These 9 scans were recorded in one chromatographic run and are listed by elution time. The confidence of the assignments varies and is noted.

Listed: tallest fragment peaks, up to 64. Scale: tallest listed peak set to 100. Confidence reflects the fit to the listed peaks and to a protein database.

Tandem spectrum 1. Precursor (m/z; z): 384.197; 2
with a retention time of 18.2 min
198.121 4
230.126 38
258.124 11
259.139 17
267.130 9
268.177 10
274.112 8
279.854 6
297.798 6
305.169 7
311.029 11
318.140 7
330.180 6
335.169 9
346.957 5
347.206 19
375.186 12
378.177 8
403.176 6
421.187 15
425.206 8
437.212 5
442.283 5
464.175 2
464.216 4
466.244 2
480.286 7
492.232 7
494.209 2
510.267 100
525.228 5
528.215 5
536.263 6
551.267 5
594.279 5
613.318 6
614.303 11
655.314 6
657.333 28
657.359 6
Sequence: none found

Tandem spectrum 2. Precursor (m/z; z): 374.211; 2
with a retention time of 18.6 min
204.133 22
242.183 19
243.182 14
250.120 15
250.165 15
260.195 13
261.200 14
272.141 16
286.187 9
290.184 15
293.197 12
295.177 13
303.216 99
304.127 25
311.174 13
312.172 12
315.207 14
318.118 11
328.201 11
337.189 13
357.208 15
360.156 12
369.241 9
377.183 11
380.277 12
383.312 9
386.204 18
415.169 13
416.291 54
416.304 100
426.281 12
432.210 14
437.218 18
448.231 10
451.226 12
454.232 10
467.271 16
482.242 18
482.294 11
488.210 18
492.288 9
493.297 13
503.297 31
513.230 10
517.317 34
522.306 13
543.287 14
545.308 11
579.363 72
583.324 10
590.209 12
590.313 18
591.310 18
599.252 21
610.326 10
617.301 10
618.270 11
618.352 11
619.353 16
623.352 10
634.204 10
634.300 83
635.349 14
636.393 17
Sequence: none found

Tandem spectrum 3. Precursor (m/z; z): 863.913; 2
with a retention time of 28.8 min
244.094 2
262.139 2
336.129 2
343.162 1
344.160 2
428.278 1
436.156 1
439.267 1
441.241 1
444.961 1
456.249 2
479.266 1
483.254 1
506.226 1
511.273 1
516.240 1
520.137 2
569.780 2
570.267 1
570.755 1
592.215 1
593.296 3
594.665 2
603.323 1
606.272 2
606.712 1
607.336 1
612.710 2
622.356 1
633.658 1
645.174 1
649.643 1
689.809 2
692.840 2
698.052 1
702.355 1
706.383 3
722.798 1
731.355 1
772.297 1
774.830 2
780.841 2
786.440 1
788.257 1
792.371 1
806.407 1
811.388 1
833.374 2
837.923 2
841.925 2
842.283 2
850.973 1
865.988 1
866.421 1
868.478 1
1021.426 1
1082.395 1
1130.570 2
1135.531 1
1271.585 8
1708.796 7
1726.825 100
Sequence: DAGVIHIDGGSVTNEDK - 0.90
Molecular formula: C71H115N21O29
Explained intensity: 64%
Backbone bonds with an ion: 9 of 16
Peak labels: 244.09 b3, 262.14 y2, 343.16 b4, 456.25 b5, 593.30 b6, 606.27 y5, 692.84 y13^2+, 706.38 b7, 792.37 y7, 806.41 y16^2+, 1021.43 y10, 1271.59 y12, 1726.83 prec

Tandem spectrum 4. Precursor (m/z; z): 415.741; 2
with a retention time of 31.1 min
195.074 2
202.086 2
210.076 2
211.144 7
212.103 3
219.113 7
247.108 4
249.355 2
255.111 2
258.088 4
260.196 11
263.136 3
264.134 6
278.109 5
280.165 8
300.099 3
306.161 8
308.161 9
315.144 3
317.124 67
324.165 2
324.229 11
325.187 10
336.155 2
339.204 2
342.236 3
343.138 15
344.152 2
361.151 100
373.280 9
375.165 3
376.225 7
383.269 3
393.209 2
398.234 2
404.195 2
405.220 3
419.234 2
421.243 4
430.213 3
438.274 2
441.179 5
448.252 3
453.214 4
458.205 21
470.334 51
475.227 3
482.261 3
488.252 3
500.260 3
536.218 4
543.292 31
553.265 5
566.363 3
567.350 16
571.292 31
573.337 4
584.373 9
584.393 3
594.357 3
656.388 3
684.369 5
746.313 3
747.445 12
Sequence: no peptide assigned

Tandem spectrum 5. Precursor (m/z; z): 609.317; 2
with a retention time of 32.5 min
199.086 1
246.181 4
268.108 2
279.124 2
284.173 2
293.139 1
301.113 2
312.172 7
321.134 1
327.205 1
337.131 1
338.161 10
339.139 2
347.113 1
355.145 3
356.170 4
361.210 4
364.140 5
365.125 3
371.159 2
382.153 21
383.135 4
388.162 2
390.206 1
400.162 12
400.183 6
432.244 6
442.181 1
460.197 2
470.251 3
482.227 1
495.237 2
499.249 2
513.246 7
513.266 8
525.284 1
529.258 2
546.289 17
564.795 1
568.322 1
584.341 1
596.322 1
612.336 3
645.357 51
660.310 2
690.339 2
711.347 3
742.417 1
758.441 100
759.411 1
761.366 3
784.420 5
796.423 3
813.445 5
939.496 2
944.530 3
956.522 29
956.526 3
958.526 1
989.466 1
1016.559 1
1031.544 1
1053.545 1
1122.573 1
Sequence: unknown

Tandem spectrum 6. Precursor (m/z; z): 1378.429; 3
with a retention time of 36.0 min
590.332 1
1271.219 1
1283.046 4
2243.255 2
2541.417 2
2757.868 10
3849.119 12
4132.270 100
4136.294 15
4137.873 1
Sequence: unidentified

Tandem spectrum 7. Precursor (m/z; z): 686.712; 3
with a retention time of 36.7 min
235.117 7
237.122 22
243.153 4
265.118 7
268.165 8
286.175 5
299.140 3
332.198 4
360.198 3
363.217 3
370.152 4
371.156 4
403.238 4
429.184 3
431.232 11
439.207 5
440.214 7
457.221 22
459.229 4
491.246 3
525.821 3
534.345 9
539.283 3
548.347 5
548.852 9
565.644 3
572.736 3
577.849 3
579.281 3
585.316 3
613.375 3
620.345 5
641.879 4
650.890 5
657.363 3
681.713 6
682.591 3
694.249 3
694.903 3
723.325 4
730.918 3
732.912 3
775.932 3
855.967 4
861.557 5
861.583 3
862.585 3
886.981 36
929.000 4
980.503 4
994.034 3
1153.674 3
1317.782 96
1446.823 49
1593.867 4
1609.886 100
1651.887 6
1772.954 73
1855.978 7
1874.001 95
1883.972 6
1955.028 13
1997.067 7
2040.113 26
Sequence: no reliable match

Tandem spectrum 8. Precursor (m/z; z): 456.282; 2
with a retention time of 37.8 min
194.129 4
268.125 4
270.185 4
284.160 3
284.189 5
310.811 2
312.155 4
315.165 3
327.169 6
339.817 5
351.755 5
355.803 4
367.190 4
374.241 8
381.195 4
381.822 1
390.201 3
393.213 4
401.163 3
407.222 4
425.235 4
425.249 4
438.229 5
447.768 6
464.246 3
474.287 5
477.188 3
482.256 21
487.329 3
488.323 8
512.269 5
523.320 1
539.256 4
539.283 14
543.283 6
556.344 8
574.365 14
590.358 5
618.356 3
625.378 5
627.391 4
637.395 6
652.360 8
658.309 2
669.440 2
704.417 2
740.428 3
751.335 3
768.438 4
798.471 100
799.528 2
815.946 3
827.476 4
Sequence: not identified

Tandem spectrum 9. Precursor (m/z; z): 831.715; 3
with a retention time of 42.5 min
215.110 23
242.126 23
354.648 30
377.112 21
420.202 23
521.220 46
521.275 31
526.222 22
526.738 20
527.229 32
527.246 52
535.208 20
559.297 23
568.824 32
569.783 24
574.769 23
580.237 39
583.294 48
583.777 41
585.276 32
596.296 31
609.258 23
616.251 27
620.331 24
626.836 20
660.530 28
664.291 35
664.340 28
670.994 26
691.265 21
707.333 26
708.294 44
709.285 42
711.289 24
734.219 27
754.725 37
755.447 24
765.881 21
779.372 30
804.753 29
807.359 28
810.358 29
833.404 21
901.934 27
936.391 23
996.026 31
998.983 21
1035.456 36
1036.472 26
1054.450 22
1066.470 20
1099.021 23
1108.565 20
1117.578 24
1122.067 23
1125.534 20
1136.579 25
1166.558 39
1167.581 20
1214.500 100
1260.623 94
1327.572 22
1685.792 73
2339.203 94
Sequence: no peptide assigned
Part of the spectrum fits: QLC[+57.0215]DEHGVLLIYDEVQC[+57.0215]GMGR, 3+, precursor 831.38. Ions: 420.20 y4, 580.24 y5, 708.29 y6, 807.36 y7, 1214.50 y10, 1327.57 y11, 1685.79 b14

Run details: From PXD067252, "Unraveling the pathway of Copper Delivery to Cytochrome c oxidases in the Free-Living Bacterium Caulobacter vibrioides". Organism: Caulobacter vibrioides NA1000. Sample conditions: strain: NA1000; material: whole cells. Proteins were subjected to digestion with trypsin. Instrument for these spectra: timsTOF Pro.